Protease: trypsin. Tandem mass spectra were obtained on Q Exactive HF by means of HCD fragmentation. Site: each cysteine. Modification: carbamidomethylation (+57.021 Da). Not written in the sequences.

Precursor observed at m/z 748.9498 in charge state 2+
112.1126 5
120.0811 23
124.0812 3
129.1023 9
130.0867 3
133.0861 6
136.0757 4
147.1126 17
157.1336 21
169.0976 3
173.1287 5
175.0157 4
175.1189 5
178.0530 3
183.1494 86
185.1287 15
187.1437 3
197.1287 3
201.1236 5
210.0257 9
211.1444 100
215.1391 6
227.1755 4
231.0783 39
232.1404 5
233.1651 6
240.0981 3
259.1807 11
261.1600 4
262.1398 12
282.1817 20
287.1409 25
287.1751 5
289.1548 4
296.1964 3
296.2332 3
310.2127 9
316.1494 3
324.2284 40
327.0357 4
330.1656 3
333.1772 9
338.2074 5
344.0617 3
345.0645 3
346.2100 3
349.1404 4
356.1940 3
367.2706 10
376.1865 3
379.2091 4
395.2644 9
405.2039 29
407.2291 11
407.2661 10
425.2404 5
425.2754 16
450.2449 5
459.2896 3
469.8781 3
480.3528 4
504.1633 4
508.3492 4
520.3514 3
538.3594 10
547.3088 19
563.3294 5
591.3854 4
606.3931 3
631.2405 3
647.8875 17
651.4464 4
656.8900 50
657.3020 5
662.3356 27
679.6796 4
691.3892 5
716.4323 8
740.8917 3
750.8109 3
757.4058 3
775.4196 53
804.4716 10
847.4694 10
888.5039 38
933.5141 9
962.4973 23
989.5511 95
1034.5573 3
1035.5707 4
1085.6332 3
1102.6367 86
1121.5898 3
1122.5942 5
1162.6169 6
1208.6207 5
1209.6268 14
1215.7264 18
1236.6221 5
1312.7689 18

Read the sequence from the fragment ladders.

The neutral mass of the precursor (m/z 748.9498, 2+) is 1495.885 Da.

y ladder, read from the C-terminal end, beginning with water plus a proton (19.018):
y1 147.1126: +128.0948 = K
y2 262.1398: +115.0272 = D
y3 333.1772: +71.0374 = A
y5 547.3088: +214.1316 = a gap that could be L/I + T
y6 662.3356: +115.0268 = D
y7 775.4196: +113.0840 = L/I
y8 888.5039: +113.0843 = L/I
y9 989.5511: +101.0472 = T
y10 1102.6367: +113.0856 = L/I
y11 1215.7264: +113.0897 = L/I
y12 1312.7689: +97.0425 = P
From the final y ion to the whole peptide (MH+): 184.12 = a gap that could be A + L/I

b-ion series, N-terminus onward, starting at 1.007 (a proton):
b2 185.1287: +184.1214 = a gap that could be A + L/I
b3 282.1817: +97.0530 = P
b4 395.2644: +113.0827 = L/I
b5 508.3492: +113.0848 = L/I

So far the sequence reads [gap 184.1214]PLLTLLD[gap 214.1316]ADK, with masses in place of the unread parts. Leu and Ile weigh the same, so both are written L.

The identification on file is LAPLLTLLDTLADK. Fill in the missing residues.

LA accounts for the 184.1214 gap (calc. 184.121).
TL accounts for the 214.1316 gap (calc. 214.132).
Total: 1495.886 Da calculated, 1495.885 Da from the precursor.

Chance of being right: 0.99
What each peak is: 147.1126: y1, 262.1398: y2, 333.1772: y3, 547.3088: y5, 662.3356: y6, 775.4196: y7, 888.5039: y8, 989.5511: y9, 1102.6367: y10, 1215.7264: y11, 1312.7689: y12, 656.8900: y12(2+), 185.1287: b2, 282.1817: b3, 395.2644: b4, 508.3492: b5, 129.1023: y1-18, 130.0867: y1-17, 316.1494: y3-17, 757.4058: y7-18, 379.2091: y7-18(2+), 647.8875: y12-18(2+), 591.3854: b6-18, 157.1336: a2, 367.2706: a4, 480.3528: a5, 169.0976: internal-AP, 183.1494: internal-PL-28, 187.1437: internal-LT-28, 197.1287: internal-LT-18, 211.1444: internal-PL, 215.1391: internal-LT, 227.1755: internal-LL, 324.2284: internal-PLL, 330.1656: internal-LDT, 425.2754: internal-PLLT, 538.3594: internal-PLLTL, 651.4464: internal-PLLTLL